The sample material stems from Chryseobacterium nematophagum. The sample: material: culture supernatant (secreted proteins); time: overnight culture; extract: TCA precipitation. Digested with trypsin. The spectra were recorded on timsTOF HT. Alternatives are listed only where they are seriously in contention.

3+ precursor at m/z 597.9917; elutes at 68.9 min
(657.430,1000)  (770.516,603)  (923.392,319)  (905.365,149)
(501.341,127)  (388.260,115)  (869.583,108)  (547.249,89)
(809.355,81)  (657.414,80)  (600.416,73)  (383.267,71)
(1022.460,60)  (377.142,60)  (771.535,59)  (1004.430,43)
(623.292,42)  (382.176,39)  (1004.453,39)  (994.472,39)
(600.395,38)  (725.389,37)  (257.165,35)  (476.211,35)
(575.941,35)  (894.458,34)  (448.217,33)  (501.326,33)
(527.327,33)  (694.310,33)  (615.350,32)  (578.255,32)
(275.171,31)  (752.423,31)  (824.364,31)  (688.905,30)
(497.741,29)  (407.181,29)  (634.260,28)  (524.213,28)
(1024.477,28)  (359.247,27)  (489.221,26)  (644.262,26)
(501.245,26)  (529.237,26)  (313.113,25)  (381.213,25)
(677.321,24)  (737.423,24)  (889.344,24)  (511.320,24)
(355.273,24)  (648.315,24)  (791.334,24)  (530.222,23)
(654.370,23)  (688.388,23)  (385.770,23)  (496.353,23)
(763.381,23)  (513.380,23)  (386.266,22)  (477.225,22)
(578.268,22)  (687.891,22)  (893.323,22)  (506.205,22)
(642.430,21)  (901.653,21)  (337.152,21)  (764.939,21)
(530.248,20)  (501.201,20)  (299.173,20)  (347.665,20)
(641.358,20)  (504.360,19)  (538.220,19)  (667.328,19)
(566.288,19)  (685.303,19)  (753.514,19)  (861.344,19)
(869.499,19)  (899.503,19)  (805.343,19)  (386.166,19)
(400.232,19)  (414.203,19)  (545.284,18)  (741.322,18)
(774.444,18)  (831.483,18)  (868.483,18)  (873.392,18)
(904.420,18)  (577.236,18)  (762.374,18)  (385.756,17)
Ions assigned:
m/z 275.171: y2 +QK
m/z 388.260: y3 +L
m/z 501.341: y4 +I
m/z 600.416: y5 +V
m/z 657.430: y6 +G
m/z 770.516: y7 +I
m/z 385.756: y7^2
m/z 869.583: y8 +V
m/z 547.249: b5
m/z 809.355: b7 +FD
m/z 923.392: b8 +N
m/z 1022.460: b9 +V
m/z 687.891: y12-H2O^2
m/z 688.388: y12-NH3^2
m/z 752.423: y13-NH3^2
m/z 382.176: b4-H2O
m/z 529.237: b5-H2O
m/z 530.222: b5-NH3
m/z 791.334: b7-H2O
m/z 1004.453: b9-H2O
m/z 383.267: int(IGVI)
m/z 476.211: int(FDNV)
m/z 524.213: int(FFDN)
Call: EAAQFFDNVIGVILQK - 99%
Calculated mass: 1790.9567 Da; Explained intensity: 58%; Bond coverage: 9 of 15; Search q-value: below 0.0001; Protein match: Outer membrane protein assembly factor BamD (bamD, A0A3M7TGE9); Position in protein: 69-84; Organism: Chryseobacterium nematophagum; Order not fixed by the main ion series: E1-F5, F6-D7, Q15-K16